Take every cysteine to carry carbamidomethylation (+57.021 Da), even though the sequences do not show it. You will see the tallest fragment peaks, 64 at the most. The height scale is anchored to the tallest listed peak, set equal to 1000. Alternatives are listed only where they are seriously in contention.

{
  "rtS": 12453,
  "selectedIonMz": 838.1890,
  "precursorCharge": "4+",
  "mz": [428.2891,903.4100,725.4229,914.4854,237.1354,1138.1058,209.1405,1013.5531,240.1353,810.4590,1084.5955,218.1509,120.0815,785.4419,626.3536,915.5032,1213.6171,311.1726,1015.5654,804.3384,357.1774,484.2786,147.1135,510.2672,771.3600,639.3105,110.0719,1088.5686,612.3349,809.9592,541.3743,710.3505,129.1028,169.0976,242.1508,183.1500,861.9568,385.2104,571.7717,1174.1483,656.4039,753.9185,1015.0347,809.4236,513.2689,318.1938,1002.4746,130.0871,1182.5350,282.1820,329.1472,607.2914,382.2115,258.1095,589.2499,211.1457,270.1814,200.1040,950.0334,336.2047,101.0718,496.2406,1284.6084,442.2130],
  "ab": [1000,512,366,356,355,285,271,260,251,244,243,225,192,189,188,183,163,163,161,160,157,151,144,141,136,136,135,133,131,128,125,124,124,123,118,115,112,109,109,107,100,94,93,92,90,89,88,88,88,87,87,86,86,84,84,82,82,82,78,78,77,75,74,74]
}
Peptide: IQDVGLVPMGGVM(+15.99)SGAVPAAAAQEAVEEDIPIAK, 50%; alternatively IQDVGLVPM(+15.99)GGVMSGAVPAAAAQEAVEEDIPIAK, 35%
The doubt is over which residue is modified.
From protein: Large ribosomal subunit protein bL12m (MRPL12, P52815); Residues: 92-125; Observed mass: 3348.727 Da
Assignments for the leading candidate:
* 147.11 = y1
* 218.15 = y2
* 428.29 = y4
* 541.37 = y5
* 656.40 = y6
* 785.44 = y7
* 914.49 = y8
* 1013.55 = y9
* 1084.60 = y10
* 861.96 = y17++
* 242.15 = b2
* 357.18 = b3
* 513.27 = b5
* 626.35 = b6
* 725.42 = b7
* 129.10 = y1-H2O
* 130.09 = y1-NH3
* 496.24 = b5-NH3
* 240.14 = int. PAA
* 270.18 = int. VGL
* 282.18 = int. PIA
* 311.17 = int. PAAA
* 329.15 = int. AQE
* 382.21 = int. PAAAA
* 385.21 = int. DVGL
* 442.21 = int. PMGGV
* 510.27 = int. PAAAAQ
* 589.25 = int. PMGGVM(+15.99)
* 101.07 = imm(Q)

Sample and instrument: The sample under study is from Homo sapiens. Conditions of this sample: method: Q Exactive, LC-MS/MS. Protease used: trypsin. Note that fragmentation was by HCD.